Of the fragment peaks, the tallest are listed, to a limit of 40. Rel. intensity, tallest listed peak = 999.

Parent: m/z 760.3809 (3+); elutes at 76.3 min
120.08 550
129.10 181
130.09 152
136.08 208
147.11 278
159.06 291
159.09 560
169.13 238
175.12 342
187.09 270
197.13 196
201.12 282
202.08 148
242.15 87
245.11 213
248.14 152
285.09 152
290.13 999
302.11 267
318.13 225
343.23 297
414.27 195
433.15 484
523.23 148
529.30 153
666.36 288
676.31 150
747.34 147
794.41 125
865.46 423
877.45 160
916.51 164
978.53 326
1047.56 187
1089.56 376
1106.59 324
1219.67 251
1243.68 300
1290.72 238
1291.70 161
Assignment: MWDLNSNQAIQIAQHDAPVK
Reliability: 99%
PTMs: none
Elemental formula: C99H155N29O31S
Precursor error: +1.9 ppm
Cleavages seen: 13 of 19
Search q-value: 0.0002
Matched peaks:
y1: 147.11
y3: 343.23
y4: 414.27
y5: 529.30
y6: 666.36
y7: 794.41
y8: 865.46
y9: 978.53
y10: 1106.59
y11: 1219.67
y12: 1290.72
b2: 318.13
b3: 433.15
y1-H2O: 129.10
y1-NH3: 130.09
y10-NH3: 1089.56
a2: 290.13
internal PV-CO: 169.13
internal PV: 197.13
internal NS: 202.08
internal IQ: 242.15
internal WD: 302.11
imm W: 159.09

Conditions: The sample comes from Mus musculus. The sample: material: prostate; treatment: untreated; time: 8 weeks. Digestion of the proteins employed trypsin. Instrument: Q Exactive, HCD.